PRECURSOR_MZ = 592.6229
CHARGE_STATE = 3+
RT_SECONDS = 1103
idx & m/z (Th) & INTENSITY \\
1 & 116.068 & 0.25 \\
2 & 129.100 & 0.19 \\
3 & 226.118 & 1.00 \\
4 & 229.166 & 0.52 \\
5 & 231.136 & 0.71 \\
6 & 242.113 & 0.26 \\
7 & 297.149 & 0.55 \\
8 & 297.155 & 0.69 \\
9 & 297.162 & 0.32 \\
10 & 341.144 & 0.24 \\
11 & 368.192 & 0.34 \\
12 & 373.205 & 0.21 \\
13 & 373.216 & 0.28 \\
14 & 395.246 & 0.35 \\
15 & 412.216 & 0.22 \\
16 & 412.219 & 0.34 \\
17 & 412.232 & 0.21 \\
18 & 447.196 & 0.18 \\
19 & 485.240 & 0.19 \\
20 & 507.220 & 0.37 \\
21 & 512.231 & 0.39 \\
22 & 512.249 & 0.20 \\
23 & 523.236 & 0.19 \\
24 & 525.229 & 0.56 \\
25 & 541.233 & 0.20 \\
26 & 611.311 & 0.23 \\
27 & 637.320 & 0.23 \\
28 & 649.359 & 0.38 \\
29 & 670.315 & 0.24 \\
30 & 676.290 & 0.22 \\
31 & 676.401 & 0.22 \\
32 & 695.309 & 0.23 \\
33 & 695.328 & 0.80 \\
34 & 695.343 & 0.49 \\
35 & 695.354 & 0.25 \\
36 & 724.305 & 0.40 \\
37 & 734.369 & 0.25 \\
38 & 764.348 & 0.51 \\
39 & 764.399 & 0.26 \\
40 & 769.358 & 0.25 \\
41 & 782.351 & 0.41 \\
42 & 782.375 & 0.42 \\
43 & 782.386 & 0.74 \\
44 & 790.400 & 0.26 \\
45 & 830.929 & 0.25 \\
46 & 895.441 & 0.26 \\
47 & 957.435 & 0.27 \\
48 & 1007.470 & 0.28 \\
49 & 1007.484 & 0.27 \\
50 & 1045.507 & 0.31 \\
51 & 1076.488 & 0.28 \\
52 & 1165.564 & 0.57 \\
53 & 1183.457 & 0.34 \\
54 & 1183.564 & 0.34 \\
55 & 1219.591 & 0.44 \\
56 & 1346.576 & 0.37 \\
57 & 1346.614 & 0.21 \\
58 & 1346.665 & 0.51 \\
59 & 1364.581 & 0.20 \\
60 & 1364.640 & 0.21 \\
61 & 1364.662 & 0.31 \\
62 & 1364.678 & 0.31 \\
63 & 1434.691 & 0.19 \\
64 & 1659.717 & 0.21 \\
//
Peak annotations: 297.155 (y3-H2O+) | 1165.564 (b13+) | 525.229 (b6+) | 764.348 (b9-H2O+) | 695.343 (b8+) | 782.375 (b9+) | 507.220 (b6-H2O+) | 412.219 (y4+) | 368.192 (int(AQAP)) | 1076.488 (b12-H2O+) | 1007.484 (b11+) | 242.113 (b3+) | 341.144 (int(PGEG)) | 611.311 (y6+) | 1346.614 (b15-H2O+) | 1364.640 (b15+) | 512.249 (int(PQSAQ))
Candidates:
* GPSPGEGISPQSAQAPQAP 0.90
Chemical formula: C75H118N22O28
Precursor error: -1.0 ppm
Bond coverage: 7 of 18
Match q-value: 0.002
Species: Homo sapiens

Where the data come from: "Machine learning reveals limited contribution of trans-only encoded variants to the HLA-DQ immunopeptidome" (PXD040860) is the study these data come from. The sample was taken from Homo sapiens. Recorded for this sample: run type: fraction series; strain: IHW09043; material: HLA-homozygous B lymphoblastoid cells; medium: RPMI with 15% fetal bovine serum and sodium pyruvate; extract: HLA-DQ-bound peptides (SPVL3 antibody affinity eluate); fraction: RP-HPLC fraction 18. Protease treatment was omitted before the peptides were measured. Acquisition was done on TripleTOF 5600.